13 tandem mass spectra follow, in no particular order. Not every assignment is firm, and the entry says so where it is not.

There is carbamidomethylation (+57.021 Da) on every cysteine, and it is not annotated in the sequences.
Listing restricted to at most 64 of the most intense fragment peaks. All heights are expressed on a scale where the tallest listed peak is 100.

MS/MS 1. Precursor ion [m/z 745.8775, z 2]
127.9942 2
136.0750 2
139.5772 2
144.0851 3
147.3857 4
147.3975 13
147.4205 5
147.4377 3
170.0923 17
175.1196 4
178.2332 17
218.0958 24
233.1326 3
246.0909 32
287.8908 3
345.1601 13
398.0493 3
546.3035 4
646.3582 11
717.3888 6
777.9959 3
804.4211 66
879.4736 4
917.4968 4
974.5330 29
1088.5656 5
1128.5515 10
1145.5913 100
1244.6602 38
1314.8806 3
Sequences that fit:
1) NMVGNGISATGEALR as its M+1 isotope (confidence 99%)
PTMs: none
Formula: C60H104N20O22S
Backbone bonds with an ion: 9 of 14
From protein: Leucine-rich PPR motif-containing protein, mitochondrial (LOC113497831, A0A7E5VYJ3)
Protein's organism: Trichoplusia ni
Peaks accounted for:
y1	175.1196
a2	218.0958
b2	246.0909
b3	345.1601
y6	646.3582
y7	717.3888
y8	804.4211
y9	917.4968
y10	974.5330
y11	1088.5656
y12-NH3	1128.5515
y12	1145.5913
y13	1244.6602

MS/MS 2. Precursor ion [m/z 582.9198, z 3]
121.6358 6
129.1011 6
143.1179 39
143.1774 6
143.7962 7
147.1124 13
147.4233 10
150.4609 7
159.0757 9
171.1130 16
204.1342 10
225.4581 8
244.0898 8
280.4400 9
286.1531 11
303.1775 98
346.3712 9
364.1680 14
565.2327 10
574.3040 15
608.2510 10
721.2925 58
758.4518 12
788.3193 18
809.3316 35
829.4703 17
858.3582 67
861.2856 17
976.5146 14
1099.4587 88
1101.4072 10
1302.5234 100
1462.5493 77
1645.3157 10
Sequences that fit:
1) GLLCSGPDHGECVCGK as its M+1 isotope (confidence 99%)
PTMs: only the fixed ones
Formula: C69H112N22O25S3
Backbone bonds with an ion: 8 of 15
Peaks accounted for:
y1-H2O	129.1011
a2	143.1179
y1	147.1124
b2	171.1130
y2	204.1342
y3	364.1680
y11^2	608.2510
y14^2	788.3193
y7	809.3316
y12	1302.5234
y13	1462.5493

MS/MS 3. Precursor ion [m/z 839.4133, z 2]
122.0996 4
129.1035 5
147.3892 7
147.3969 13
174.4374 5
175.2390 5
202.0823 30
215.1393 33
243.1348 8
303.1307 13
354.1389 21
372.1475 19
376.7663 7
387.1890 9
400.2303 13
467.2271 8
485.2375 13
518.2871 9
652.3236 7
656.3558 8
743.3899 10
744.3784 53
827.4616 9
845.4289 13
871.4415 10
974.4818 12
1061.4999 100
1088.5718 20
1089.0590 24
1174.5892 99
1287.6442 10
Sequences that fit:
1) SNTSILSETPEIEEK as its M+1 isotope (confidence 99%)
PTMs: none
Formula: C70H117N17O30
Backbone bonds with an ion: 8 of 14
Peaks accounted for:
y1-H2O	129.1035
b2	202.0823
EI-CO internal	215.1393
EI internal	243.1348
b3	303.1307
b4-H2O	372.1475
y3-H2O	387.1890
b5-H2O	485.2375
y4	518.2871
y6	744.3784
y7	845.4289
y8	974.4818
y9	1061.4999
y10	1174.5892

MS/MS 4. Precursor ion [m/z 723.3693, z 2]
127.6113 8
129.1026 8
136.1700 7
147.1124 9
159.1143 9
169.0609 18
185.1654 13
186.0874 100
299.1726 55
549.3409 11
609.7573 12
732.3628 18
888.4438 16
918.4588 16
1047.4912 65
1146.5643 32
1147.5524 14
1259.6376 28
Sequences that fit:
1) GQLVESVNENVEK as its M+1 isotope (confidence 99%)
PTMs: none
Formula: C60H101N17O24
Backbone bonds with an ion: 6 of 12
From protein: CAP-Gly domain-containing linker protein 1-like isoform X1 (LOC113491690, A0A7E5V8H7)
Protein's organism: Trichoplusia ni
Peaks accounted for:
y1-H2O	129.1026
y1	147.1124
b2-NH3	169.0609
b2	186.0874
b3	299.1726
y6	732.3628
y8	918.4588
y9	1047.4912
y10	1146.5643
y11	1259.6376

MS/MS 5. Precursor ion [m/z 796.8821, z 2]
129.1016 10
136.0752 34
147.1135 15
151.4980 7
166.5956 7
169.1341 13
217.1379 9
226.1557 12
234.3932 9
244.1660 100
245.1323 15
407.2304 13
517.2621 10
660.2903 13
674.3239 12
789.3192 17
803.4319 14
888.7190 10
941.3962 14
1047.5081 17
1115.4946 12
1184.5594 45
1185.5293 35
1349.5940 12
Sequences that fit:
1) LMYHDEPLDAYPK as its M+1 isotope (confidence 99%)
PTMs: none
Formula: C73H106N16O22S
Backbone bonds with an ion: 8 of 12
Peaks accounted for:
y1-H2O	129.1016
immonium Y	136.0752
y1	147.1135
a2	217.1379
y2-H2O	226.1557
y2	244.1660
b2	245.1323
y3	407.2304
b5	660.2903
y11^2	674.3239
b6	789.3192
y7	803.4319
y9	1047.5081
y10	1184.5594
b10	1185.5293

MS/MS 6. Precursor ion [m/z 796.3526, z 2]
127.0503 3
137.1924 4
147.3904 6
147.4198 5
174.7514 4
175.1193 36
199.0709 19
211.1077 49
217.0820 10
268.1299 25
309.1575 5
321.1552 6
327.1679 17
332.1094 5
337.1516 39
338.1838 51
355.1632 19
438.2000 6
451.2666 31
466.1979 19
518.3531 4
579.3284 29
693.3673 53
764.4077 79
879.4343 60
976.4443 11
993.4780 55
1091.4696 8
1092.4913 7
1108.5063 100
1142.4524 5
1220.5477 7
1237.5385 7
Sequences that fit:
1) LN(-nh3)GSEDNDANQLYR (confidence 75%)
Peaks accounted for:
y1	175.1193
SE-H2O internal	199.0709
b2	211.1077
SE internal	217.0820
b3	268.1299
y2-NH3	321.1552
a4	327.1679
SED internal	332.1094
b4-H2O	337.1516
y2	338.1838
b4	355.1632
y3	451.2666
b5-H2O	466.1979
y4	579.3284
y5	693.3673
y6	764.4077
y7	879.4343
y8-NH3	976.4443
y8	993.4780
y9-NH3	1091.4696
y9	1108.5063
y10	1237.5385

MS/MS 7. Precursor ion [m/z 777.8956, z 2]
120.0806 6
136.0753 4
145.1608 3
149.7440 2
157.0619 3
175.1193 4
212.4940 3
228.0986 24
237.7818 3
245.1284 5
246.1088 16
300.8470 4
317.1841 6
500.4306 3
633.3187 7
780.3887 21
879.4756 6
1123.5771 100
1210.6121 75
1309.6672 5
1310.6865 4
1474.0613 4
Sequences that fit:
1) SSAVSPFVFSEEIR (confidence 90%)
PTMs: none
Formula: C70H107N17O23
Error: +2.6 ppm
Backbone bonds with an ion: 6 of 13
From protein: Pseudouridine-metabolizing bifunctional protein C1861.05 (LOC113493529, A0A7E5VGC5)
Protein's organism: Trichoplusia ni
Peaks accounted for:
immonium F	120.0806
b2-H2O	157.0619
y1	175.1193
b3-H2O	228.0986
PF internal	245.1284
b3	246.1088
y5	633.3187
y6	780.3887
y9	1123.5771
y10	1210.6121
y11	1309.6672

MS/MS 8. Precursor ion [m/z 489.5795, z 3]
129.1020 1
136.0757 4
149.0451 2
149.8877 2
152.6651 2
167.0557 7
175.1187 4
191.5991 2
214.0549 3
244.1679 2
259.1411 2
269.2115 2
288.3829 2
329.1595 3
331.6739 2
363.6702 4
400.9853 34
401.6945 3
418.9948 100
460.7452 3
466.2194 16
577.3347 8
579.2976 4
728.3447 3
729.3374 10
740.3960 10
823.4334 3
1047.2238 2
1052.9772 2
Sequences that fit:
1) RGDHLM(ox)YSTITR as its M+1 isotope (confidence 99%)
PTMs: oxidation on M6
Formula: C61H100N20O20S
Backbone bonds with an ion: 6 of 11
From protein: Acyl-coenzyme A oxidase (LOC113496636, A0A7E5VTP0)
Protein's organism: Trichoplusia ni
Peaks accounted for:
immonium Y	136.0757
y1	175.1187
y2-NH3	259.1411
b3	329.1595
b6^2	363.6702
b4	466.2194
y5	577.3347
b5	579.2976
y6	740.3960
y7-CH4SO	823.4334

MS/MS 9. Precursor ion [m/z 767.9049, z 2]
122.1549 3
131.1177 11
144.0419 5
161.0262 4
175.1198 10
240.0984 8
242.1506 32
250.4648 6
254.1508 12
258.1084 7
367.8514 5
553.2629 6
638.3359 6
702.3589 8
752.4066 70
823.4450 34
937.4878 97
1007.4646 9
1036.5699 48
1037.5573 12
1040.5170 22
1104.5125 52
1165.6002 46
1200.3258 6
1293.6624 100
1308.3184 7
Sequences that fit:
1) IQQEVNAPVYFAR (confidence 99%)
PTMs: none
Formula: C70H107N19O20
Error: +0.8 ppm
Backbone bonds with an ion: 7 of 12
From protein: BOS complex subunit NCLN (LOC113502579, A0A7E5WIN3)
Protein's organism: Trichoplusia ni
Peaks accounted for:
y1	175.1198
QE-H2O internal	240.0984
b2	242.1506
QE internal	258.1084
y5-NH3	638.3359
y12-H2O^2	702.3589
y6	752.4066
y7	823.4450
y8	937.4878
y9	1036.5699
y10	1165.6002
y11	1293.6624

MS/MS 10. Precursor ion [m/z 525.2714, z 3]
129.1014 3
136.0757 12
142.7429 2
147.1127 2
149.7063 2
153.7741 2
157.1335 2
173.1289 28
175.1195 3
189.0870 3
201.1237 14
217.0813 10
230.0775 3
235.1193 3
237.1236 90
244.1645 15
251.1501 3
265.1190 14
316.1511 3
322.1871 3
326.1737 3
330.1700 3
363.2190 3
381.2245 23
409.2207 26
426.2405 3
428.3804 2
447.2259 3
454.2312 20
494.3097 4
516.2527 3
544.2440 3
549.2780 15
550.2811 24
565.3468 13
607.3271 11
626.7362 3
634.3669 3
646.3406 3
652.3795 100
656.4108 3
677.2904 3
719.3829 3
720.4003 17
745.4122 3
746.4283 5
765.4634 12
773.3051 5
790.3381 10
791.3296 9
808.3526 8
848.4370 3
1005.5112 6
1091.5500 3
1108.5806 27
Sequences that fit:
1) TYTVDNNISALHPK as its M+1 isotope (confidence 99%)
PTMs: none
Formula: C69H109N19O23
Backbone bonds with an ion: 9 of 13
Peaks accounted for:
y1-H2O	129.1014
immonium Y	136.0757
y1	147.1127
TV-CO internal	173.1289
TV internal	201.1237
DN internal	230.0775
HP internal	235.1193
a2	237.1236
y2	244.1645
LH internal	251.1501
b2	265.1190
TVD internal	316.1511
ALH internal	322.1871
y3	381.2245
SALH internal	409.2207
b4-H2O	447.2259
y4	494.3097
y5	565.3468
y6-H2O	634.3669
y12-NH3^2	646.3406
y6	652.3795
y7	765.4634
b7-H2O	790.3381
b7-NH3	791.3296
b7	808.3526
y10-NH3	1091.5500
y10	1108.5806

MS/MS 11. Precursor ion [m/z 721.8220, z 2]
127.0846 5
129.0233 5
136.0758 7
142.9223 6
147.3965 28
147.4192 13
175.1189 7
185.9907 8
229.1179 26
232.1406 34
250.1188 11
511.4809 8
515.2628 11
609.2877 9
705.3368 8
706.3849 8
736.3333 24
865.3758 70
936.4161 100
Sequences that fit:
1) LDNYAEQFNDGR as its M+1 isotope (confidence 99%)
PTMs: none
Formula: C61H88N18O23
Backbone bonds with an ion: 6 of 11
From protein: Neurexin-4 isoform X2 (LOC113501080, A0A7E5WB43)
Protein's organism: Trichoplusia ni
Peaks accounted for:
immonium Y	136.0758
y1	175.1189
b2	229.1179
y2	232.1406
y6	736.3333
y7	865.3758
y8	936.4161

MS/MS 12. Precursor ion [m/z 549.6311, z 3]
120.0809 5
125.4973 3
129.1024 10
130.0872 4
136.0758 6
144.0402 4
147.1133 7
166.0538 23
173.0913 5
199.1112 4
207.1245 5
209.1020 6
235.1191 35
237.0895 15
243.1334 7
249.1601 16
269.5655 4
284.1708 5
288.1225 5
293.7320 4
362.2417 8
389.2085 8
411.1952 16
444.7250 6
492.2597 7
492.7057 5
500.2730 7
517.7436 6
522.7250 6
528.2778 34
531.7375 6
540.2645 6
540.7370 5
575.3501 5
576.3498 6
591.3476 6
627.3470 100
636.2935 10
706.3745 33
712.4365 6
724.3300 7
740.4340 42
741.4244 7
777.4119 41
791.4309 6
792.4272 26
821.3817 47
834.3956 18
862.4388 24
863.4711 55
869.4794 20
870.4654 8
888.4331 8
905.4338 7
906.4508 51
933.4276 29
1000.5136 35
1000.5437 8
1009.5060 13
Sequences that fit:
1) LREEVLEADTQSKK as its M+1 isotope (confidence 99%)
PTMs: none
Formula: C69H120N20O26
Backbone bonds with an ion: 8 of 13
From protein: Src substrate cortactin isoform X1 (LOC113499222, A0A7E5W471)
Protein's organism: Trichoplusia ni
Peaks accounted for:
y1-H2O	129.1024
y1-NH3	130.0872
y1	147.1133
LE internal	243.1334
y3	362.2417
y7^2	389.2085
y8-H2O^2	444.7250
b4	528.2778
y5	591.3476
b5	627.3470
y6	706.3745
a6	712.4365
b6	740.4340
y7	777.4119
b7	869.4794
y8-H2O	888.4331
y8	906.4508

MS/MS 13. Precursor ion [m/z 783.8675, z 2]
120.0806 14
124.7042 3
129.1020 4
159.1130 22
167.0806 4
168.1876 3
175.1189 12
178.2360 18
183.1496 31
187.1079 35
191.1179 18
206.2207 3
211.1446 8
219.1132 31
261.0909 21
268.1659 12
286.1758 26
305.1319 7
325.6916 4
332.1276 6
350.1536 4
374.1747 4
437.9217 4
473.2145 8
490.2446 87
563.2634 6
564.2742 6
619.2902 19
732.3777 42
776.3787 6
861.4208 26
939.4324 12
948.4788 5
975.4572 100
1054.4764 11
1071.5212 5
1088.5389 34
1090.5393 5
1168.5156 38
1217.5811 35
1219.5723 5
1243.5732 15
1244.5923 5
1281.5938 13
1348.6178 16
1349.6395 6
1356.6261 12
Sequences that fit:
1) FAMELNELEPSMR (confidence 50%)
2) FAMELNELEPAM(ox)R (confidence 35%)
Peaks accounted for, taking the likeliest candidate:
immonium F	120.0806
y1	175.1189
a2	191.1179
b2	219.1132
ME internal	261.0909
AME internal	332.1276
b3	350.1536
MEL internal	374.1747
y4-NH3	473.2145
y4	490.2446
y5	619.2902
y6	732.3777
y7	861.4208
y8	975.4572
y9-NH3	1071.5212
y9	1088.5389
y10	1217.5811
b11-H2O	1243.5732
y11	1348.6178

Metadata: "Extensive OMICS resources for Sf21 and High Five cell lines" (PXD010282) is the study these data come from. The study's record names Spodoptera frugiperda and Trichoplusia ni. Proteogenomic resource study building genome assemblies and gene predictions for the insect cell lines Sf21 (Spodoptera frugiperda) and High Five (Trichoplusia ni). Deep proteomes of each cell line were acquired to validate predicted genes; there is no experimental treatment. Enzyme: trypsin. Peaks come from MaxQuant's processed lists, in which most multiply charged fragments are given as 1+.